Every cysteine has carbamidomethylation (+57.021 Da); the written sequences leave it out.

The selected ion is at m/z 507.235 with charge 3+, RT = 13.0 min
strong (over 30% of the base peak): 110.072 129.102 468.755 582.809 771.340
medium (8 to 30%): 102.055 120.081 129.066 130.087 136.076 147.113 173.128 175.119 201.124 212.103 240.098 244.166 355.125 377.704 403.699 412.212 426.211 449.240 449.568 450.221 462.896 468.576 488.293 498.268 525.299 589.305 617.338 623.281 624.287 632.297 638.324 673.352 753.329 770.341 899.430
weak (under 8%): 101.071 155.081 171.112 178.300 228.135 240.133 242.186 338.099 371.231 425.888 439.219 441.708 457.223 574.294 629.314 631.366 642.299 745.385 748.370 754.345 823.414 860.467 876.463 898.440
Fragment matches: 175.119 -> y1 +R, 488.293 -> y4 +QKG, 617.338 -> y5 +E, 377.704 -> y6++ +H, 574.294 -> y9++ +LLS[Phospho], 823.414 -> y7-H3PO4, 412.212 -> y7-H3PO4++, 468.755 -> y8-H3PO4++, 525.299 -> y9-H3PO4++, 582.809 -> y10-H3PO4++, 623.281 -> y10-NH3++, 240.098 -> b2-H2O, 355.125 -> b3-H2O, 102.055 -> a1, 101.071 -> imm(Q), 110.072 -> imm(H)
Top candidate: EQDLLS[Phospho]HEQKGR
Confidence: 0.99
PTMs: phosphorylation on S6 | Chemical formula: C59H99N20O25P | Theoretical neutral mass: 1518.6828 Da | Matched intensity: 34% | Bond coverage: 5 of 11 | Species: Homo sapiens | Precursor neutral mass: 1518.683 Da | Order not fixed by the main ion series: E1-D3, L4-S6, Q9-G11

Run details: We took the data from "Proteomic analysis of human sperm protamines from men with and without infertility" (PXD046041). Species: Homo sapiens. Proteins were proteolysed with trypsin. The instrument in this experiment was Orbitrap Fusion Lumos.